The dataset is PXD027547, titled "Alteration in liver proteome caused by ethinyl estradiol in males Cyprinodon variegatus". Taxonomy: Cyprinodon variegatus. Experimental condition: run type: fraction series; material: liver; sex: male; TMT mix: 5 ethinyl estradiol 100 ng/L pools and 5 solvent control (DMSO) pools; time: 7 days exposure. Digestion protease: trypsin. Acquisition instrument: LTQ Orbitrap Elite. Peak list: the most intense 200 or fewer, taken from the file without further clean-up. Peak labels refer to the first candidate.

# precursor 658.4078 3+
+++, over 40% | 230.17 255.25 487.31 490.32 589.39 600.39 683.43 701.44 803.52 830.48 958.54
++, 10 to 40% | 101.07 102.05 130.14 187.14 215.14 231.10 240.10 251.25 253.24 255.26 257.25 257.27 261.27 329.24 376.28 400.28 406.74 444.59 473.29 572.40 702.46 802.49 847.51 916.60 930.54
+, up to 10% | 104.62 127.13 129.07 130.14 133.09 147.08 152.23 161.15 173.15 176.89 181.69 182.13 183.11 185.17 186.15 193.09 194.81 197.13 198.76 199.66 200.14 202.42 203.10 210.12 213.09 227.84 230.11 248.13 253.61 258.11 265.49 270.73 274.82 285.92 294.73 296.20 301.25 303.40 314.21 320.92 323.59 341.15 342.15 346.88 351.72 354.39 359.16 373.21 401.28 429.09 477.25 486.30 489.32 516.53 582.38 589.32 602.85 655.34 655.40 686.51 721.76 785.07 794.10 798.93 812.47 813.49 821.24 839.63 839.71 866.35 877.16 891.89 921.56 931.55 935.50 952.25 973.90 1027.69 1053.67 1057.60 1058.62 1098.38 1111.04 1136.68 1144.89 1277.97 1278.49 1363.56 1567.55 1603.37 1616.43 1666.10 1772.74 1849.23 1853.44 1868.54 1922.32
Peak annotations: 376.28 is y1, 490.32 is y2, 589.39 is y3, 702.46 is y4, 803.52 is y5, 916.60 is y6, 329.24 is b1, 400.28 is b2, 487.31 is b3, 600.39 is b4, 701.44 is b5, 830.48 is b6, 958.54 is b7, 1057.60 is b8, 473.29 is y2-17, 582.38 is b4-18, 683.43 is b5-18, 812.47 is b6-18, 301.25 is a1, 572.40 is a4, 802.49 is a6, 930.54 is a7, 187.14 is internal-IT-28, 197.13 is internal-IT-18, 203.10 is internal-TE-28, 213.09 is internal-TE-18, 215.14 is internal-IT, 230.11 is internal-EQ-28, 231.10 is internal-TE, 240.10 is internal-EQ-18, 258.11 is internal-EQ, 296.20 is internal-VLT-18, 314.21 is internal-VLT, 341.15 is internal-TEQ-18, 359.16 is internal-TEQ, 101.07 is imm(Q), 102.05 is imm(E), 230.17 is whole tag, 127.13 is tag reporter, 130.14 is tag reporter, 130.14 is tag reporter, 342.15 is internal-TEQ-18 M+1, 401.28 is b2 M+1, 931.55 is a7 M+1
Sequences that fit:
* [+229.1629]-VASITEQVLTLVNK[+229.1629] [almost certain, 99%]
PTMs: a TMT 6/10/11-plex tag on the N-terminus and a TMT 6/10/11-plex tag on K14
Calculated monoisotopic mass: 1972.1974 Da
Error: +2.1 ppm
Explained intensity: 66%
Neutral mass: 1972.202 Da
Order not fixed by the main ion series: none